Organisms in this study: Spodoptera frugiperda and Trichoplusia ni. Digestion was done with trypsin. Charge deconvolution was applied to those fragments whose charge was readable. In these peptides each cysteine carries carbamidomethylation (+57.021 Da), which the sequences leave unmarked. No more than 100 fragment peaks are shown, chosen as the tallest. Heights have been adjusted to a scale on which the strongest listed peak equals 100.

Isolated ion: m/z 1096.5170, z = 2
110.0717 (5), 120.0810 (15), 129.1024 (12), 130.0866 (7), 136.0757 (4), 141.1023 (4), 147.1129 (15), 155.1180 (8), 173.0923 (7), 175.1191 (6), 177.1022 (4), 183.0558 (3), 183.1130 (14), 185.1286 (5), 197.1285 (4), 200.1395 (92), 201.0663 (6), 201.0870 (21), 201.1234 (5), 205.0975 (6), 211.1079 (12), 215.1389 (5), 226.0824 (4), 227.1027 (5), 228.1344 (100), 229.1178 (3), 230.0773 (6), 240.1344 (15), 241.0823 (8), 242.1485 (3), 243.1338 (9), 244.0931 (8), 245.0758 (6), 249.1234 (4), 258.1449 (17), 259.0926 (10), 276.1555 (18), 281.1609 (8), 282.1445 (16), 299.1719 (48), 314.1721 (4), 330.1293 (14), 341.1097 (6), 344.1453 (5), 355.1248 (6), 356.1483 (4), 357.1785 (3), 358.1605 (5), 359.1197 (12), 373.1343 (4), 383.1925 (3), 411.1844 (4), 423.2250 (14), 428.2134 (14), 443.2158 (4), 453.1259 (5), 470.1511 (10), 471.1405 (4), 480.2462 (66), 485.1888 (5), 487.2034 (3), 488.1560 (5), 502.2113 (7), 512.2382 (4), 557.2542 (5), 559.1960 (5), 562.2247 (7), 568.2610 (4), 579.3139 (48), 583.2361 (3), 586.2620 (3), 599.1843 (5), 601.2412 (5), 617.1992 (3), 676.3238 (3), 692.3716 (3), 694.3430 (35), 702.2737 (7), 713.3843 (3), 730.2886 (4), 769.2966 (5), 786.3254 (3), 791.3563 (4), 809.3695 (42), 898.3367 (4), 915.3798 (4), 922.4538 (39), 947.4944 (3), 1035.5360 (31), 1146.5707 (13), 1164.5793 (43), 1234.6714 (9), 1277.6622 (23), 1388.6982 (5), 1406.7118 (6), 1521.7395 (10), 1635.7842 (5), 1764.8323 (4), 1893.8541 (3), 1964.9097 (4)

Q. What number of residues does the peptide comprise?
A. The peptide is 19 residues long.

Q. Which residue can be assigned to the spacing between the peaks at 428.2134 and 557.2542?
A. Gap: 129.0408 | Match: glutamate (E) | Residue mass: 129.0426

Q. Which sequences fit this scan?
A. NLAEENDEIELLDDVGFEK (high)

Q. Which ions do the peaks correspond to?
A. 120.0810 (imm. F) | 129.1024 (y1-H2O) | 130.0866 (y1-NH3) | 147.1129 (y1) | 173.0923 (internal AE-CO) | 177.1022 (internal GF-CO) | 185.1286 (internal LA) | 200.1395 (a2) | 201.0870 (internal AE) | 201.1234 (internal LD-CO) | 205.0975 (internal GF) | 211.1079 (b2-NH3) | 215.1389 (internal EI-CO) | 226.0824 (internal EN-H2O) | 228.1344 (b2) | 229.1178 (internal LD) | 230.0773 (internal ND) | 241.0823 (internal EE-H2O) | 243.1338 (internal EI) | 244.0931 (internal EN) | 245.0758 (internal DE) | 258.1449 (y2-H2O) | 259.0926 (internal EE) | 276.1555 (y2) | 281.1609 (b3-H2O) | 282.1445 (b3-NH3) | 299.1719 (b3) | 314.1721 (internal LAE) | 330.1293 (internal AEE) | 341.1097 (internal END-H2O) | 344.1453 (internal LDD) | 355.1248 (internal EEN-H2O) | 358.1605 (internal DEI) | 359.1197 (internal END) | 373.1343 (internal EEN) | 411.1844 (b4-NH3) | 423.2250 (y3) | 428.2134 (b4) | 443.2158 (internal LAEE) | 480.2462 (y4) | 487.2034 (internal DEIE) | 557.2542 (b5) | 579.3139 (y5) | 676.3238 (y6-H2O) | 694.3430 (y6) | 769.2966 (b7-NH3) | 786.3254 (b7) | 791.3563 (y7-H2O) | 809.3695 (y7) | 898.3367 (b8-NH3) | 915.3798 (b8) | 922.4538 (y8) | 1035.5360 (y9) | 1146.5707 (y10-H2O) | 1164.5793 (y10) | 1277.6622 (y11) | 1388.6982 (y12-H2O) | 1406.7118 (y12) | 1521.7395 (y13) | 1635.7842 (y14) | 1764.8323 (y15) | 1893.8541 (y16) | 1964.9097 (y17)

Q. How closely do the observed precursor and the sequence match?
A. theoretical_mz=1096.5157; error=+1.2 ppm.